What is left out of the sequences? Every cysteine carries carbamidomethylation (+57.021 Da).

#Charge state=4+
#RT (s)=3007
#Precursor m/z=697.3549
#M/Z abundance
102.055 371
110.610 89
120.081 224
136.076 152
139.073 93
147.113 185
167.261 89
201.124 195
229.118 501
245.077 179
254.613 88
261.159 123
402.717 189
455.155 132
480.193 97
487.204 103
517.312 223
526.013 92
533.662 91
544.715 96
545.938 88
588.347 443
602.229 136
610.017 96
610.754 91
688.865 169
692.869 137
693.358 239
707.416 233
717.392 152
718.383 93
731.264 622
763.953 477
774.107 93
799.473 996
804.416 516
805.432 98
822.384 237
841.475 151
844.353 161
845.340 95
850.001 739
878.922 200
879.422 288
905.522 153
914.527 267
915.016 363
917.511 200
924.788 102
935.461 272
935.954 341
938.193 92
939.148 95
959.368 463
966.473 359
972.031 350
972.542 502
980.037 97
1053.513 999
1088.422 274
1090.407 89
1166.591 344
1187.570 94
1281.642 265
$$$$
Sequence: DDHSFELDETALNRILLSEAVRDK (high)
Modifications: none | Theoretical neutral mass: 2785.3883 Da | Mass error: +0.8 ppm | Intensity explained: 68% | Source protein: Atlastin-1 (ATL1, Q8WXF7) | Protein positions: 42-65 | Organism: Homo sapiens | Measured neutral mass: 2785.390 Da | Stretches of unproven order: D1-S4, N13-R14, V21-D23
Labelled peaks: 102.06 [E immonium]; 120.08 [F immonium]; 147.11 [y1]; 201.12 [int. LS]; 229.12 [int. LD]; 245.08 [int. DE]; 402.72 [y7^2]; 455.16 [b4]; 480.19 [b8^2]; 487.20 [int. ELDE]; 517.31 [y4]; 544.72 [b9^2]; 588.35 [y5]; 602.23 [b5]; 610.02 [y16^3]; 692.87 [prec-H2O^4]; 707.42 [y12^2]; 717.39 [y6]; 731.26 [b6]; 763.95 [y13^2]; 799.47 [y14^2]; 804.42 [y7]; 822.38 [b14^2]; 841.48 [y15-NH3^2]; 844.35 [b7]; 850.00 [y15^2]; 878.92 [b15^2]; 879.42 [b15^2 isotope]; 905.52 [y16-H2O^2]; 914.53 [y16^2]; 917.51 [y8]; 935.46 [b16^2]; 959.37 [b8]; 972.03 [y17^2]; 972.54 [y17^2 isotope]; 1088.42 [b9]

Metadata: Sample origin: Homo sapiens. Protein digestion was performed with trypsin. The fragmentation method was HCD.